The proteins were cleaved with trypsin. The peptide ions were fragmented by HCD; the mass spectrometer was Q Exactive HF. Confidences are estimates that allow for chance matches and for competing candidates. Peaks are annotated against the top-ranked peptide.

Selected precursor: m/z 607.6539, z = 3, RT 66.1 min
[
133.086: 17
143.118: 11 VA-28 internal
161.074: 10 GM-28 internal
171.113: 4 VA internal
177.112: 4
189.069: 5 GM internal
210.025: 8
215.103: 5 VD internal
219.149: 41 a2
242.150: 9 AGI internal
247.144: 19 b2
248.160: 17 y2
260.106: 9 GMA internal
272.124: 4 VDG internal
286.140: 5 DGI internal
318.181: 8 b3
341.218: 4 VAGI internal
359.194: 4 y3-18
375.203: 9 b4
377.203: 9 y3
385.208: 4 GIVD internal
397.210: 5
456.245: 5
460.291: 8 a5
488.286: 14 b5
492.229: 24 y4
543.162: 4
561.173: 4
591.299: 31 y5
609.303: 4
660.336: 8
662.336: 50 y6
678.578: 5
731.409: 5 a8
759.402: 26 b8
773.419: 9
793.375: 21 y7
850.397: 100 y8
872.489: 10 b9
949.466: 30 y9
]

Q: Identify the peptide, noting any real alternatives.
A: FVAGIVDGIVGMAVDETK
Certainty: very strong
Alternative assignments: nothing close

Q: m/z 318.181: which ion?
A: m/z 318.181 is due to b3, that is, the first 3 residues (FVA), charge 1+.

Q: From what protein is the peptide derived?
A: Trigger factor (tig, Q55511), residues 210 to 227.

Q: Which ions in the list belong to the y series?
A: y2, y3, y4, y5, y6, y7, y8 and y9.